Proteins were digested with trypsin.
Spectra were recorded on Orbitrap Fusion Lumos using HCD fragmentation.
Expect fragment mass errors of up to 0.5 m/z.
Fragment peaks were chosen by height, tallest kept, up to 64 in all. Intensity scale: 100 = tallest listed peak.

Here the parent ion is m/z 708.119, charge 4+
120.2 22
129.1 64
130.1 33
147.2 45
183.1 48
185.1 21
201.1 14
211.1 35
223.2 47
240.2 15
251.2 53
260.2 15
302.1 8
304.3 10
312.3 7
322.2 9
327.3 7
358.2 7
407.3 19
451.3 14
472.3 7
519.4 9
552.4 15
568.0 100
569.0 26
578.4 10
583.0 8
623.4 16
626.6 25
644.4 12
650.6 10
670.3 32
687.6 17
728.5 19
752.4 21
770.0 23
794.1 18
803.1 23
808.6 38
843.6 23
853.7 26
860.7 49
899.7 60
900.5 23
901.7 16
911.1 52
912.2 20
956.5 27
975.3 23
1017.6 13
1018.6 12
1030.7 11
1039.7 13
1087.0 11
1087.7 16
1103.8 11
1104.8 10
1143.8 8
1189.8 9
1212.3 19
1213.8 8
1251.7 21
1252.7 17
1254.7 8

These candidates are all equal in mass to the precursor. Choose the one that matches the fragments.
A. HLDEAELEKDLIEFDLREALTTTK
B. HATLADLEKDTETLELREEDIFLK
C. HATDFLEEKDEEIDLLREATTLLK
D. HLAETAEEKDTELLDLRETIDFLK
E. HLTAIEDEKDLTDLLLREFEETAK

D - HLAETAEEKDTELLDLRETIDFLK. The counts of b and y ions that match are 8 for A, 8 for B, 7 for C, 26 for D and 7 for E.

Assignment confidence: 99%
Fragment assignments: 120.2 imm F | 129.1 y1-H2O | 147.2 y1 | 223.2 a2 | 251.2 b2 | 260.2 y2 | 304.3 b3-H2O | 312.3 b6++ | 322.2 b3 | 407.3 y3 | 451.3 b4 | 552.4 b5 | 568.0 y9++ | 623.4 b6 | 650.6 y16+++ | 752.4 b7 | 794.1 y20+++ or y13-H2O++ | 803.1 y13++ | 808.6 b21+++ | 853.7 y14++ | 860.7 y22+++ | 911.1 y15++ | 975.3 y16++ | 1030.7 y17-H2O++ | 1039.7 y17++ | 1212.3 b21++ | 1254.7 y21++